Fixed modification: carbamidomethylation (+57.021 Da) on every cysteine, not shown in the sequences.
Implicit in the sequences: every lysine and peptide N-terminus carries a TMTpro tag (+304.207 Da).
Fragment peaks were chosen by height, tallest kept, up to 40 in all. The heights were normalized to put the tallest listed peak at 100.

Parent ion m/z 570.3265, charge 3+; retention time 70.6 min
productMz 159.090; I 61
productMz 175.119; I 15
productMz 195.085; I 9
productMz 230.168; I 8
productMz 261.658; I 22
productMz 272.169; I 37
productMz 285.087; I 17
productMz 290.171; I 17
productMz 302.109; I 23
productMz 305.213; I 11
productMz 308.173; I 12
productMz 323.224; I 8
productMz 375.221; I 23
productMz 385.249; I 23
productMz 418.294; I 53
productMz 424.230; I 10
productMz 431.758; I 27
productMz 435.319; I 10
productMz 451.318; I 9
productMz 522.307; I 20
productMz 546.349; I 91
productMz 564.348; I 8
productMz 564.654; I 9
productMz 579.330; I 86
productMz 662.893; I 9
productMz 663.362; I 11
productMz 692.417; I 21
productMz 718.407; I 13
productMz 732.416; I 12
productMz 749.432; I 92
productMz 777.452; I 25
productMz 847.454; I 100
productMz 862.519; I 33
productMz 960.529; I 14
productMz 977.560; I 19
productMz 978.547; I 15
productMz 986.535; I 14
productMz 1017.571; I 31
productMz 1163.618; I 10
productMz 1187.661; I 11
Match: LQWDLGLGHLPR
Certainty: firm
Runners-up: -
Theoretical neutral mass: 1707.9745 Da
Mass error: -9.8 ppm
Matched intensity: 84%
Source protein: RRP12-like protein (RRP12, Q5JTH9)
Position in protein: 404-415
Taxon: Homo sapiens
Neutral mass: 1707.958 Da
Fragment matches: 175.12 y1+, 272.17 y2+, 385.25 y3+, 522.31 y4+, 261.66 y4++, 579.33 y5+, 290.17 y5++, 692.42 y6+, 749.43 y7+, 375.22 y7++, 862.52 y8+, 431.76 y8++, 977.56 y9+, 1163.62 y10+, 418.29 b1+, 546.35 b2+, 847.45 b4+, 960.53 b5+, 1017.57 b6+, 1187.66 b8+, 732.42 y7-NH3+, 564.65 parent-NH3+++, 195.09 int(GH), 302.11 int(WD), 159.09 immonium W, 305.21 cleaved tag

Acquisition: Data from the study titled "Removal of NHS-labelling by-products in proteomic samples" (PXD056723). Species listed for the study: Homo sapiens and Bos taurus. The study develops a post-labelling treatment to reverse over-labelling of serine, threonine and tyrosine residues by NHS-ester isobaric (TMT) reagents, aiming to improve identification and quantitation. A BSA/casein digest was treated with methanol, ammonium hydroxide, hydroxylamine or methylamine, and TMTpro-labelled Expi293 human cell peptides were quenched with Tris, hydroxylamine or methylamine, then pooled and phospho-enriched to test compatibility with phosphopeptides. Sample conditions: strain: Expi293; material: cell line tryptic peptides; treatment: Tris quench. Proteins were subjected to digestion with trypsin. Mass spectrometer Orbitrap Ascend, fragmentation HCD.